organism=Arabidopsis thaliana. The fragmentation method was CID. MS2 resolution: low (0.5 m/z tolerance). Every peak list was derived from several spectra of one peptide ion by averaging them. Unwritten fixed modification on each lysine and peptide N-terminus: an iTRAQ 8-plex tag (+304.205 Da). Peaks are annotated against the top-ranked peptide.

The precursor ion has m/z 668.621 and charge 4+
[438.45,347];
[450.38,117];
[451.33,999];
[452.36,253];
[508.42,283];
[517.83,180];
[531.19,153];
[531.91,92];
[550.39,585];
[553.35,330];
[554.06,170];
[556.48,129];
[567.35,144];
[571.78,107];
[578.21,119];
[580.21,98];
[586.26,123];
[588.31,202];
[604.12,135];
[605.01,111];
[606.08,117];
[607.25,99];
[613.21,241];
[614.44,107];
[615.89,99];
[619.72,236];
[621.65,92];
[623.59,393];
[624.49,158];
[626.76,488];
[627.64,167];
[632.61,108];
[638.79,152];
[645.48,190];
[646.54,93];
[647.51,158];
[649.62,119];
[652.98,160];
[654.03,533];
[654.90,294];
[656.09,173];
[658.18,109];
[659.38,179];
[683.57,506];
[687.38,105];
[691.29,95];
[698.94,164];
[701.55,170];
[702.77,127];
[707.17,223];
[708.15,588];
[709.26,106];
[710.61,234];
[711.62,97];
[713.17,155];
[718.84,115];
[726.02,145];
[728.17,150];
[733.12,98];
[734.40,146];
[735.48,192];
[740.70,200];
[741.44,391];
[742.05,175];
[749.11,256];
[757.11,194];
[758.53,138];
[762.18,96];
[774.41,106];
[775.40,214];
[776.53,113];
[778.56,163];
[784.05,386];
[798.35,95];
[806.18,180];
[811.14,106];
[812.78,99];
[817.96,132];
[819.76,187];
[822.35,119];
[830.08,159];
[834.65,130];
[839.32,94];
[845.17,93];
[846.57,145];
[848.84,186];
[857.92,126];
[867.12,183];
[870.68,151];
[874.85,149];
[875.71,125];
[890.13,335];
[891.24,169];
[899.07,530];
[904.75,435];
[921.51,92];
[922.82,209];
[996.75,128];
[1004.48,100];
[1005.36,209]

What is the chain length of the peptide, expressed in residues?
Length: 19 residues.

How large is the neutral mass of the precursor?
Evaluating 4 × (m/z − 1.00728) gives 2670.455 Da.

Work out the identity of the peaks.
  438.45 y5²⁺
  451.33 y1
  452.36 y1 M+1
  550.39 y2
  567.35 b2
  626.76 b9²⁺
  654.03 y9²⁺
  683.57 b10²⁺
  710.61 y10²⁺
  749.11 b11²⁺
  778.56 y4
  784.05 y11²⁺
  834.65 b13²⁺
  890.13 b14-H2O²⁺
  899.07 b14²⁺
  921.51 b6
  1004.48 y6

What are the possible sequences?
#1 DFVPSALAFLMNGEPDIVK, probability 99%

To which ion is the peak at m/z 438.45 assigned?
Peak m/z 438.45 -> y5²⁺: the last 5 residues (PDIVK), charge 2+.